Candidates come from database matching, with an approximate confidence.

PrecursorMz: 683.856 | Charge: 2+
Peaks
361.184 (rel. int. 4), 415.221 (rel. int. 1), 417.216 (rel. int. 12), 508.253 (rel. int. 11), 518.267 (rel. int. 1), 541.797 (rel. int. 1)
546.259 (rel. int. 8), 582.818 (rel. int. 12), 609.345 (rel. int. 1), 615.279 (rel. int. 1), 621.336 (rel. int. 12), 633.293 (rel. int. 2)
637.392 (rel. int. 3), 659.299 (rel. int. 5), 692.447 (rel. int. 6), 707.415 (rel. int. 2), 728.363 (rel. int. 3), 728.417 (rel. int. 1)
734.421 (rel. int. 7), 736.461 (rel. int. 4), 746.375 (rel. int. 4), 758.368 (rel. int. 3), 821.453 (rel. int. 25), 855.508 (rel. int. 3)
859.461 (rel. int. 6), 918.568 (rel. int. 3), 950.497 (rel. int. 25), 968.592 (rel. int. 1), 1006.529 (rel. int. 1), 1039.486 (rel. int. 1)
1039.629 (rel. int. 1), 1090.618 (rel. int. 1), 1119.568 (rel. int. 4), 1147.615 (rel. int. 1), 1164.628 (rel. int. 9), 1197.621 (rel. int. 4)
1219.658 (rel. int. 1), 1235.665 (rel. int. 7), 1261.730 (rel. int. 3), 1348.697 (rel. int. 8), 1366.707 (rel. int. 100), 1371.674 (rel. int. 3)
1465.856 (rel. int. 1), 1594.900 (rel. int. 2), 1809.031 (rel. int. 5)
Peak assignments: [(361.18, "y3"), (415.22, "int. AK[hydroxyisobutyryl]E"), (417.22, "b3"), (508.25, "y4"), (518.27, "a4"), (546.26, "b4"), (582.82, "y9(2+)"), (615.28, "b5-18"), (621.34, "y5"), (633.29, "b5"), (728.36, "b6-18"), (734.42, "y6"), (746.38, "b6"), (821.45, "y7"), (859.46, "b7"), (950.50, "y8"), (1006.53, "b8"), (1164.63, "y9"), (1235.67, "y10"), (1366.71, "precursor")]
Candidate: MAK[hydroxyisobutyryl]ESLLFEGR
P(correct): 90%
Competing matches: none close
Modifications: hydroxyisobutyrylation on K3; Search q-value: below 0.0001; Source protein: Hexokinase-1 (Hk1, P17710); Position in protein: 369-379; Taxon: Mus musculus; Measured neutral mass: 1365.697 Da; Order not fixed by the main ion series: E9-R11

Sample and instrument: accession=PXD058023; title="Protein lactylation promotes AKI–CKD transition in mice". Biological source: Mus musculus. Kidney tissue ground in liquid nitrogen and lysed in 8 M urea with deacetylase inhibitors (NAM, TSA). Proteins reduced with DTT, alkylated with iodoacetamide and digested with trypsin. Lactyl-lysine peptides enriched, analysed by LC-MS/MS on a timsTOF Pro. Conditions of this sample: material: kidney. Proteins were digested with trypsin. Instrument | timsTOF Pro. These are deconvoluted peaks, so an ion of higher charge, the precursor included, can appear at its 1+ m/z.